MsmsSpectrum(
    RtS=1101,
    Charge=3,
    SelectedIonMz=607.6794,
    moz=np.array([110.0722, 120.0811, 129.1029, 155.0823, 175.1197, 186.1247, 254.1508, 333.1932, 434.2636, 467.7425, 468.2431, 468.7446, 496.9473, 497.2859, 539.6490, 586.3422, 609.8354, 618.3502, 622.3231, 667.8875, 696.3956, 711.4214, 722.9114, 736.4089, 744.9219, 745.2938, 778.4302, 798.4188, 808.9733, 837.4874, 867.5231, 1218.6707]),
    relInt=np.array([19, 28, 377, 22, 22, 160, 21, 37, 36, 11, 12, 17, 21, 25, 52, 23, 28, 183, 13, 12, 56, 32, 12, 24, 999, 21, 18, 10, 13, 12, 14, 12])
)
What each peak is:
175.12 y1 +R
711.42 y6
867.52 y7 +R
434.26 y7++
618.35 y11++
667.89 y12++ +V
696.40 y13++ +G
744.92 y14++ +P
496.95 y14+++
808.97 y15++ +K
539.65 y15+++
837.49 y16++ +G
333.19 b3 +FGK
586.34 b6 +PGV
1218.67 y11-NH3
609.84 y11-NH3++
736.41 y14-NH3++
155.08 internal PG
186.12 internal GK
254.15 internal PGV
120.08 imm. F
497.29 y14+++ 13C
Putative IDs:
1. FGKPGVPGVDRPPTQLR (very high, 99%)
Mods: none; Molecular formula: C82H133N25O22; Theoretical neutral mass: 1820.0057 Da; Precursor error: +5.9 ppm; Protein match: 2-oxoglutarate ferredoxin oxidoreductase subunit alpha (SAMN02745219_02100, A0A1M6HUB1); Protein positions: 205-221; Neutral mass: 1820.016 Da; Specificity: one end was not made by the enzyme; Order not shown by the fragments: P7-D10, P12-L16

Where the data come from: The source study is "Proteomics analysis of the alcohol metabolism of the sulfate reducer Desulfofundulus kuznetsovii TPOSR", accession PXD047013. Sample organism: Desulfofundulus sp. TPOSR. Experimental condition: strain: TPOSR (DSM 110707); genome: GCF_011393055.1; material: cells; treatment: methanol (20 mM) as electron donor; time: mid-exponential phase. Protease used: trypsin. Mass spectrometer: Orbitrap Exploris 480. Fragmentation method: HCD.